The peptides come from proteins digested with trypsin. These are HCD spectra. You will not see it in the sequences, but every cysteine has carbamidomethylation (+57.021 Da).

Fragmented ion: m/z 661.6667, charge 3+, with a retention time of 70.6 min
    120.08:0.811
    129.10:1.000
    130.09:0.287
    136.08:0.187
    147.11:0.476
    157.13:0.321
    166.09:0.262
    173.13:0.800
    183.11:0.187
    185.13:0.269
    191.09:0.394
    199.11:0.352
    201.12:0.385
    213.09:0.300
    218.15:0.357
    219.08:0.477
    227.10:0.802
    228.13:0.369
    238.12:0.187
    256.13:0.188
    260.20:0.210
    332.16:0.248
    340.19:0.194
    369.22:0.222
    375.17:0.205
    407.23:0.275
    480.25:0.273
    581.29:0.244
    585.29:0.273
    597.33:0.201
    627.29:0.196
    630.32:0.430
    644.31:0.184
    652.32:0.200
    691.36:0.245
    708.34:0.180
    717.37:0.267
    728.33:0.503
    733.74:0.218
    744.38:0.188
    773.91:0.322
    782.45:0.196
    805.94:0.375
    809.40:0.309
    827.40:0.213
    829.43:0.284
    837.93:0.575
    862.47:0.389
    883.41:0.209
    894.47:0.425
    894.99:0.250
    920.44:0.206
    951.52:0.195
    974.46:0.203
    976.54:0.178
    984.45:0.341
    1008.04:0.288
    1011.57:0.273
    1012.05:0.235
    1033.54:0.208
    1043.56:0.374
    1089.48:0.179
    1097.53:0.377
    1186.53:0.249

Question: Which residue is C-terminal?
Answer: Lysine (K).

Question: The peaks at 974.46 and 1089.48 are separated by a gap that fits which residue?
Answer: The separation is 115.02, consistent with aspartate (D) at residue mass 115.03.

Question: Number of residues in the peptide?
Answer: 18 amino acid residues.

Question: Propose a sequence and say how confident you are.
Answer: {"SLPASLVEPDFVM[+15.9949]TDFAK": "99%"}

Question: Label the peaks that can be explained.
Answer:
120.08  immonium F
129.10  y1-H2O
130.09  y1-NH3
147.11  y1
173.13  a2
183.11  y3++
201.12  b2
218.15  y2
238.12  int. PAS-H2O
256.13  int. PAS
369.22  b4
480.25  y4
581.29  y5
597.33  int. PASLVE
728.33  y6
827.40  y7
883.41  y16-NH3++
974.46  y8
1089.48  y9
1186.53  y10

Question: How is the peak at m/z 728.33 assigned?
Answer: Ion: y6. m/z: 728.33. Corresponds to the last 6 residues (MTDFAK), charge 1+.